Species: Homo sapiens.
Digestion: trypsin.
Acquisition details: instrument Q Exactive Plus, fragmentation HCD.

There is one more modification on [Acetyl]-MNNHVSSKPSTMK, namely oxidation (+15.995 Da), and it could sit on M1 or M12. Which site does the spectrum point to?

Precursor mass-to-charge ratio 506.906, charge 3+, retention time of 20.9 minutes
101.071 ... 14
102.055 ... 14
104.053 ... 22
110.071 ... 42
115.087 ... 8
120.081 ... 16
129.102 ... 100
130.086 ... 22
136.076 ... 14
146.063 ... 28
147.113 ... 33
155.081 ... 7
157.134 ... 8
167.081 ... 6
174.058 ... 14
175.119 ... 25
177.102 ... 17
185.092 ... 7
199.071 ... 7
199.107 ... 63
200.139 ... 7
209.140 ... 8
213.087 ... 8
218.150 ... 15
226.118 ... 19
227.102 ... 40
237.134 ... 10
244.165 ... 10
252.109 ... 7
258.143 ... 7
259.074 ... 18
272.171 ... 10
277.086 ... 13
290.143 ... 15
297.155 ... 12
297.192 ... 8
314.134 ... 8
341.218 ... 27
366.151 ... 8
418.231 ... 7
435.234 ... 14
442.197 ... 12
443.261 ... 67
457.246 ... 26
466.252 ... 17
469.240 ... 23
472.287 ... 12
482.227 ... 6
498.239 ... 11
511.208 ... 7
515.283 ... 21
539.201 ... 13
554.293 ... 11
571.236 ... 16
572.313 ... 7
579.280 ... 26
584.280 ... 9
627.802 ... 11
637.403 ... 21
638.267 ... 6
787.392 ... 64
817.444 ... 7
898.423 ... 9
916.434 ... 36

Site: M12. Peptide: [Acetyl]-MNNHVSSKPSTM[Oxidation]K. It is M12, and not M1, that fits b1 at 174.058, y5^2 at 290.143 and y5 at 579.280.

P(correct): 0.99
What each peak is:
147.113: y1
482.227: y4
579.280: y5
290.143: y5^2
174.058: b1
539.201: b4
638.267: b5
129.102: y1-H2O
130.086: y1-NH3
418.231: y4-CH4SO
515.283: y5-CH4SO
258.143: y5-CH4SO^2
817.444: y8-CH4SO
146.063: a1
511.208: a4
104.053: Imm-M
110.071: Imm-H